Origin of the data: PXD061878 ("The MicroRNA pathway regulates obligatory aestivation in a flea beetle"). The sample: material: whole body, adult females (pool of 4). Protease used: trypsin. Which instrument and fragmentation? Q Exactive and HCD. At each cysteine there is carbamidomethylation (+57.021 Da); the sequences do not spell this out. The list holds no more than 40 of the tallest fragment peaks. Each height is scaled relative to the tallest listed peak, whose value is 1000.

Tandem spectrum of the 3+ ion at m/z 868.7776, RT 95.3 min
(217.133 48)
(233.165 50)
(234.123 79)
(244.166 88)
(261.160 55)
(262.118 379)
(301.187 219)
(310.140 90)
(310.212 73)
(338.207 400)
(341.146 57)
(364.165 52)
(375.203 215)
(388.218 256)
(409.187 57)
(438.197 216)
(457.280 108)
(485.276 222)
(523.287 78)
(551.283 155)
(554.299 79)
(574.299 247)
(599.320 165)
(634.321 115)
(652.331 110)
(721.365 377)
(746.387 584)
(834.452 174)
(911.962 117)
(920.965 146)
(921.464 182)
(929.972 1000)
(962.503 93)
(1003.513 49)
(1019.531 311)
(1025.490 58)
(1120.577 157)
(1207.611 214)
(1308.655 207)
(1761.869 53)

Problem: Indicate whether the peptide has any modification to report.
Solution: Yes, it carries cyclisation to pyroglutamate on the N-terminus.

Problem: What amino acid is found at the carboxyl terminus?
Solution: Lysine (K).

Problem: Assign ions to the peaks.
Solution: 244.166 = y2 +PK, 301.187 = y3 +G, 388.218 = y4 +S, 574.299 = y5 +W, 721.365 = y6 +F, 834.452 = y7 +L, 962.503 = y8 +Q, 1019.531 = y9 +G, 1120.577 = y10 +T, 1207.611 = y11 +S, 1308.655 = y12 +T, 1761.869 = y16, 929.972 = y17++ +P, 1003.513 = y18++ +F, 338.207 = b3 +[Gln->pyro-Glu]-QLL, 485.276 = b4 +F, 599.320 = b5 +N, 746.387 = b6 +F, 920.965 = y17-H2O++, 921.464 = y17-NH3++, 310.212 = a3, 457.280 = a4, 233.165 = internal LF-CO, 234.123 = internal FN-CO, 261.160 = internal LF, 262.118 = internal FN, 310.140 = internal PPD, 341.146 = internal PDQ, 375.203 = internal LFN, 409.187 = internal FNF, 438.197 = internal PPDQ, 551.283 = internal PPDQL, 652.331 = internal PPDQLT

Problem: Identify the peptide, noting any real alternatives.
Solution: [Gln->pyro-Glu]-QLLFNFPPDQLTSTGQLFWSGPK
Confidence in the match: high, 99%

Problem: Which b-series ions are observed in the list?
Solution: b3, b4, b5 and b6.

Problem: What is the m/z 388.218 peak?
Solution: At m/z 388.218: y4, corresponding to the last 4 residues (SGPK), charge 1+.